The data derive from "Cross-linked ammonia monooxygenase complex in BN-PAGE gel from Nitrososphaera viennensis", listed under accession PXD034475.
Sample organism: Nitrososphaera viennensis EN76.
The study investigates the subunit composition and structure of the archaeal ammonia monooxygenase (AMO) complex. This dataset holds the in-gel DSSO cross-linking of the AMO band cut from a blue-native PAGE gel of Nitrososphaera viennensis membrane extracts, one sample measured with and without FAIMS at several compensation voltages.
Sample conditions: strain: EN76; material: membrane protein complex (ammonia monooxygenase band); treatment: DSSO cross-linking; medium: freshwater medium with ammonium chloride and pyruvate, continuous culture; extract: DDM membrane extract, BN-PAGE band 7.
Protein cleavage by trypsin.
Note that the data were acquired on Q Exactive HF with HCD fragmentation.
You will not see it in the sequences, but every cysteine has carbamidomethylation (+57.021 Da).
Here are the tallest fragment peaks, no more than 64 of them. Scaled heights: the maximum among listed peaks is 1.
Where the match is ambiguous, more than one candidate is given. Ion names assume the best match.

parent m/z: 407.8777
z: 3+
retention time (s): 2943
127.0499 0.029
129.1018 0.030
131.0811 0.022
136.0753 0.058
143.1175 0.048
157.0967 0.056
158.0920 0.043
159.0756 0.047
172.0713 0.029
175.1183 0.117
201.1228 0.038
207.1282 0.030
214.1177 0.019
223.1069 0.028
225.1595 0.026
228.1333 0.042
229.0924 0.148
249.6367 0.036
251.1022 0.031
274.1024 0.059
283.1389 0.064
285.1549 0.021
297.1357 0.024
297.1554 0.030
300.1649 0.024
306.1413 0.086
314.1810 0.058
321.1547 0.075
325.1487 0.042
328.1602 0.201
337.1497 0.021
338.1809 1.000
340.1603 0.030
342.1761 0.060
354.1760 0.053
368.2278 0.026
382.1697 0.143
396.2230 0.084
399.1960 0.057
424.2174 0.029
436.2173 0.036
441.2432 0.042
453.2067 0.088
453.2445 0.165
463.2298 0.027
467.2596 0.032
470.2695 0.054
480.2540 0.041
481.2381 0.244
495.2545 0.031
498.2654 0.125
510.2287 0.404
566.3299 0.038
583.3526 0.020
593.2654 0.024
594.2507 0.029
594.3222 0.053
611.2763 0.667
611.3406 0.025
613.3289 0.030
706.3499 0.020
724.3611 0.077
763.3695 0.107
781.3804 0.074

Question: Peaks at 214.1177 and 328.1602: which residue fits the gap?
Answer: The interval measures 114.0425 and matches asparagine (N), residue mass 114.0429.

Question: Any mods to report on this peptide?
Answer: The answer is no.

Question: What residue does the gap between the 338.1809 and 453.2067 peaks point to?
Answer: Delta = 115.0258; match: aspartate (D) (residue mass 115.0269).

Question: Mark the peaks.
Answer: 175.1183 is y1+, 338.1809 is y2+, 453.2067 is y3+, 510.2287 is y4+, 611.2763 is y5+, 306.1413 is y5++, 724.3611 is y6+, 781.3804 is y7+, 157.0967 is b2+, 214.1177 is b3+, 328.1602 is b4+, 441.2432 is b5+, 498.2654 is b6+, 158.0920 is y1-NH3+, 321.1547 is y2-NH3+, 593.2654 is y5-H2O+, 594.2507 is y5-NH3+, 297.1357 is y5-H2O++, 706.3499 is y6-H2O+, 763.3695 is y7-H2O+, 424.2174 is b5-NH3+, 480.2540 is b6-H2O+, 481.2381 is b6-NH3+, 594.3222 is b7-NH3+, 129.1018 is a2+, 300.1649 is a4+, 470.2695 is a6+, 131.0811 is int TG-CO, 159.0756 is int TG, 172.0713 is int GN, 228.1333 is int NL, 229.0924 is int GGN, 274.1024 is int TGD, 285.1549 is int GNL, 342.1761 is int GGNL, 136.0753 is Imm-Y

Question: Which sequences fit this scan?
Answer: VGGNLGITGDYR (confident, 99%)

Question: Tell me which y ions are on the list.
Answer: y1, y2, y3, y4, y5, y6 and y7.

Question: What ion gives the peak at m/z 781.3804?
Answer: Peak at m/z 781.3804, assigned y7+: the last 7 residues (GITGDYR), charge 1+.

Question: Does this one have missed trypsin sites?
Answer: None.